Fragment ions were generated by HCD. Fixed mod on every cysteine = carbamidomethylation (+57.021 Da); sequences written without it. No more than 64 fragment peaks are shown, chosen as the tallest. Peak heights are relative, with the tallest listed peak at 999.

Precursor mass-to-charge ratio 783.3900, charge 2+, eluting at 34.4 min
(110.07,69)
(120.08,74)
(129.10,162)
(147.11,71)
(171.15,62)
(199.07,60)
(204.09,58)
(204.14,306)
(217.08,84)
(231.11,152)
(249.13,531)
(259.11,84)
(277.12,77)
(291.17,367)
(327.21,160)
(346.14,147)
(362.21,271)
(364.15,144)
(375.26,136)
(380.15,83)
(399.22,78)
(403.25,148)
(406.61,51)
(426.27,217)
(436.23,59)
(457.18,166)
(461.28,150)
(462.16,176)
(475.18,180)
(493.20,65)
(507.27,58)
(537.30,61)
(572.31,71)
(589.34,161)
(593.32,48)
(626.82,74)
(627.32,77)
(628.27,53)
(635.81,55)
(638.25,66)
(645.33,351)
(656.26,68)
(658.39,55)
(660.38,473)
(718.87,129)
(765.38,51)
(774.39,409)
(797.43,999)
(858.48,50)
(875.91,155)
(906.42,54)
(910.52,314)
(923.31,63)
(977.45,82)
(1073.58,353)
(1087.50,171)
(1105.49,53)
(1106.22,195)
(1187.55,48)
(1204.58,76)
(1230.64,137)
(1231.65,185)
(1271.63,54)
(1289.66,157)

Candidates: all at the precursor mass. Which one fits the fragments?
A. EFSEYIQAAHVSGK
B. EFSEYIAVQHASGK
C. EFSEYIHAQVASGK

Answer: C, EFSEYIHAQVASGK.

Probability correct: 99%
Ion assignments:
mz,ion
797.43,y8+
249.13,a2+
660.38,y7+
774.39,prec-H2O++
291.17,y3+
1073.58,y10+
645.33,y12++
910.52,y9+
204.14,y2+
362.21,y4+
475.18,b4-H2O+
1087.50,b9-H2O+
129.10,y1-H2O+
589.34,y6+
1289.66,y12+
461.28,y5+
346.14,b3-H2O+
364.15,b3+
718.87,y13++
217.08,SE internal
259.11,b2-H2O+
380.15,SEY internal
977.45,b8+
399.22,y8++
277.12,b2+
1204.58,b10+
120.08,immonium F
572.31,y6-NH3+
147.11,y1+
110.07,immonium H
656.26,b5+
638.25,b5-H2O+
493.20,b4+
537.30,y10++
199.07,SE-H2O internal
436.23,HAQV internal
906.42,b7+
1271.63,y12-H2O+
628.27,a5+
1105.49,b9+
1187.55,b10-NH3+
593.32,y11-NH3++